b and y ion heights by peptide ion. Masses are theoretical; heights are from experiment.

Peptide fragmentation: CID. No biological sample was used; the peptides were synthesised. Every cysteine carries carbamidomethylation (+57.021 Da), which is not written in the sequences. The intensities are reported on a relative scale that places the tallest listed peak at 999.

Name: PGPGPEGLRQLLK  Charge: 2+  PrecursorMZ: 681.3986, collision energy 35
```text
(252.1343) 8 (b3)
(260.1969) 29 (y2)
(309.1557) 46 (b4)
(373.2809) 25 (y3)
(406.2085) 10 (b5)
(414.2767) 7 (y7^2+)
(431.2325) 16 (b9^2+)
(478.7980) 9 (y8^2+)
(495.2618) 36 (b10^2+)
(501.3395) 26 (y4)
(527.3244) 65 (y9^2+)
(535.2511) 76 (b6)
(551.8038) 235 (b11^2+)
(592.2725) 13 (b7)
(604.3615) 999 (y11^2+)
(608.3458) 413 (b12^2+)
(632.8723) 382 (y12^2+)
(657.4406) 69 (y5)
(705.3566) 17 (b8)
(770.5247) 22 (y6)
(827.5461) 165 (y7)
(861.4577) 56 (b9)
(956.5887) 11 (y8)
(989.5163) 27 (b10)
(1053.6415) 114 (y9)
(1102.6003) 69 (b11)
(1110.6630) 37 (y10)
(1207.7157) 11 (y11)
(1215.6844) 70 (b12)
(1264.7372) 8 (y12)
```

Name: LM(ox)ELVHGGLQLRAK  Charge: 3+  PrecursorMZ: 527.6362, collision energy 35
```text
(218.1499) 2 (y2)
(244.1712) 29 (y4^2+)
(261.1267) 53 (b2)
(308.2005) 5 (y5^2+)
(370.1940) 19 (b6^2+)
(374.2510) 27 (y3)
(390.1693) 37 (b3)
(393.2532) 16 (y7^2+)
(421.7640) 52 (y8^2+)
(427.2155) 19 (b8^2+)
(483.7575) 22 (b9^2+)
(487.3351) 31 (y4)
(490.2934) 157 (y9^2+)
(503.2534) 42 (b4)
(539.8276) 83 (y10^2+)
(547.7868) 6 (b10^2+)
(596.3697) 156 (y11^2+)
(602.3218) 16 (b5)
(604.3288) 11 (b11^2+)
(615.3937) 33 (y5)
(660.8909) 999 (y12^2+)
(682.3794) 12 (b12^2+)
(717.8979) 23 (b13^2+)
(728.4777) 14 (y6)
(734.4086) 286 (y13^2+)
(739.3807) 18 (b6)
(785.4992) 13 (y7)
(796.4022) 7 (b7)
(842.5207) 43 (y8)
(853.4236) 5 (b8)
(966.5077) 5 (b9)
(979.5796) 7 (y9)
(1078.6479) 2 (y10)
(1094.5663) 2 (b10)
(1191.7321) 1 (y11)
```

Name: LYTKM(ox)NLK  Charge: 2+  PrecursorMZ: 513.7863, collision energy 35
```text
(147.1128) 9 (y1)
(260.1969) 27 (y2)
(261.1412) 7 (y4^2+)
(277.1547) 204 (b2)
(325.1887) 9 (y5^2+)
(327.1700) 4 (b5^2+)
(374.2398) 46 (y3)
(375.7126) 490 (y6^2+)
(378.2024) 78 (b3)
(384.1915) 11 (b6^2+)
(440.7335) 22 (b7^2+)
(457.2442) 547 (y7^2+)
(506.2973) 19 (b4)
(521.2752) 143 (y4)
(649.3702) 185 (y5)
(653.3327) 14 (b5)
(750.4178) 999 (y6)
(767.3756) 50 (b6)
(880.4597) 142 (b7)
(913.4811) 50 (y7)
```

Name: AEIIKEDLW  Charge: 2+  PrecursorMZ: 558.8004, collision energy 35
```text
(201.0870) 203 (b2)
(205.0972) 292 (y1)
(278.1787) 1 (b5^2+)
(314.1711) 220 (b3)
(318.1812) 53 (y2)
(345.6765) 1 (y5^2+)
(400.2134) 12 (b7^2+)
(402.2185) 1 (y6^2+)
(427.2551) 158 (b4)
(433.2082) 10 (y3)
(456.7555) 23 (b8^2+)
(458.7606) 232 (y7^2+)
(523.2819) 19 (y8^2+)
(555.3501) 1 (b5)
(562.2507) 1 (y4)
(684.3926) 23 (b6)
(690.3457) 343 (y5)
(799.4196) 69 (b7)
(803.4298) 428 (y6)
(912.5037) 999 (b8)
(916.5139) 501 (y7)
(1045.5564) 2 (y8)
```

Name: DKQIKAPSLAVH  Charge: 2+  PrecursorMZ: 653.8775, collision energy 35
```text
(244.1292) 62 (b2)
(255.1452) 80 (y2)
(312.1792) 6 (y6^2+)
(326.1823) 47 (y3)
(372.1878) 121 (b3)
(391.2320) 4 (b7^2+)
(411.7452) 8 (y8^2+)
(439.2664) 27 (y4)
(468.2873) 144 (y9^2+)
(485.2718) 275 (b4)
(491.2900) 14 (b9^2+)
(526.2984) 53 (y5)
(526.8086) 53 (b10^2+)
(532.3166) 216 (y10^2+)
(576.3428) 128 (b11^2+)
(596.3641) 604 (y11^2+)
(613.3668) 180 (b5)
(623.3511) 516 (y6)
(684.4039) 205 (b6)
(694.3882) 464 (y7)
(781.4567) 27 (b7)
(822.4832) 482 (y8)
(868.4887) 13 (b8)
(935.5673) 312 (y9)
(981.5728) 72 (b9)
(1052.6099) 179 (b10)
(1063.6259) 70 (y10)
(1151.6783) 999 (b11)
(1191.7208) 1 (y11)
```